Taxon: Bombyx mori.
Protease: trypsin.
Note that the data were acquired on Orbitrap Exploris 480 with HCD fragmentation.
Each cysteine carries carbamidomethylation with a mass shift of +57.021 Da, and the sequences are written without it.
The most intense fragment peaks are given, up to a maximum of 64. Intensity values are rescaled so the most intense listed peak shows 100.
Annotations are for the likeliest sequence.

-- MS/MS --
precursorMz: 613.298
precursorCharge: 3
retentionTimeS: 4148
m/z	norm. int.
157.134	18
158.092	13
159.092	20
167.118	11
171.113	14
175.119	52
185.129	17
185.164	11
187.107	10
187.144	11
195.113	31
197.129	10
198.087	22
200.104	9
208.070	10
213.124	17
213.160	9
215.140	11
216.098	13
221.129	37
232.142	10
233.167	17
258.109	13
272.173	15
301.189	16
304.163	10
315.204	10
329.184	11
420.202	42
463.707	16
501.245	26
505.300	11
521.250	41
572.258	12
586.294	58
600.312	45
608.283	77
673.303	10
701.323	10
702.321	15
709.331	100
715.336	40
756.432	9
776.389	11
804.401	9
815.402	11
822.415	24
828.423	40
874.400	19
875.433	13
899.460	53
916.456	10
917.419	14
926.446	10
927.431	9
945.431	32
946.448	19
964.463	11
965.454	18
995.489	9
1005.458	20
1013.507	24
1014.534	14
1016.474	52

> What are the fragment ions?
m/z 158.092: y1-NH3
m/z 175.119: y1
m/z 232.142: y2
m/z 420.202: y4
m/z 521.250: y5
m/z 608.283: y6
m/z 709.331: y7
m/z 804.401: y8-H2O
m/z 822.415: y8
m/z 874.400: b7
m/z 927.431: b8-H2O
m/z 945.431: b8
m/z 1016.474: b9

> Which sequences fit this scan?
VKLCDEEAALTSTGMGR
Chance of being right: 0.99
Close rivals: nothing close

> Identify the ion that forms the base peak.
m/z 709.331 = y7; the last 7 residues (TSTGMGR), charge 1+.

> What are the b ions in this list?
b7, b8 and b9.

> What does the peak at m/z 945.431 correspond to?
The peak at m/z 945.431 is the ion b8, which here means the first 8 residues (VKLCDEEA), charge 1+.